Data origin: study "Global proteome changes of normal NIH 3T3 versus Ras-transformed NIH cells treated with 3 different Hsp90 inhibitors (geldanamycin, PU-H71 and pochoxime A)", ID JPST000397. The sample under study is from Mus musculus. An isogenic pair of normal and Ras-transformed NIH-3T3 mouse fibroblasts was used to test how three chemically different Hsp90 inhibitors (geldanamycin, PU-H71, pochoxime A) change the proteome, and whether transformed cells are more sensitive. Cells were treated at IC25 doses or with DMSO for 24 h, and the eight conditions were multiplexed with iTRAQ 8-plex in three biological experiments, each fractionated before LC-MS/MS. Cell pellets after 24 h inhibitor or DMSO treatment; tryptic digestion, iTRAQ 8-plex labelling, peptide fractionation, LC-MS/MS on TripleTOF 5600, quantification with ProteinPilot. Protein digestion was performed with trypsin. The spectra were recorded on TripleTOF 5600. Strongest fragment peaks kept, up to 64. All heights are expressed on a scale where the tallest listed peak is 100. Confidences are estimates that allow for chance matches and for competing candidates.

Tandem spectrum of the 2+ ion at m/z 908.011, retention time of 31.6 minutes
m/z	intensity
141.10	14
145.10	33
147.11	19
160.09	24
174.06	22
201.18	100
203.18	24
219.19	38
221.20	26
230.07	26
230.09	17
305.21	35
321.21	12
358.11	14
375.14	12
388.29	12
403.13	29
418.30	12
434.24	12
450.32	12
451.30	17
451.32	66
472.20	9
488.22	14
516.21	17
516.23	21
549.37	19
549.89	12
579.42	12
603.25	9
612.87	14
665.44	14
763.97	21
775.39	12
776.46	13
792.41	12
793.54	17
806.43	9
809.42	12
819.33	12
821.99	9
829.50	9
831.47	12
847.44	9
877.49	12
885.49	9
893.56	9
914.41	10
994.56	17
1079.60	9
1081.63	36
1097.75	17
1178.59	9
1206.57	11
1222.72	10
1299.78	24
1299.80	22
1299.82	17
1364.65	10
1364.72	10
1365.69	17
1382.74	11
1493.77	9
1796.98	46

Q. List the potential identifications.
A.
1. [Acetyl]-MDNLSDTLK[iTRAQ8plex]K[iTRAQ8plex] - confident

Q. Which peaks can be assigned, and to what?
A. b1 at 174.06, intact tag at 305.21, b3 at 403.13, y1 at 451.32, a4 at 488.22, b4 at 516.21, b5 at 603.25, y8 2+ at 763.97, b7 at 819.33, b8-H2O at 914.41, y4 at 1097.75, y6 at 1299.80, b9 at 1364.72

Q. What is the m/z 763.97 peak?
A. The annotation at m/z 763.97 is y8 2+, which stands for the last 8 residues (NLSDTLKK), charge 2+.

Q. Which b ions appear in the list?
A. b1, b3, b4, b5, b7 and b9.

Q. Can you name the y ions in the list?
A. y1, y4, y6 and y8.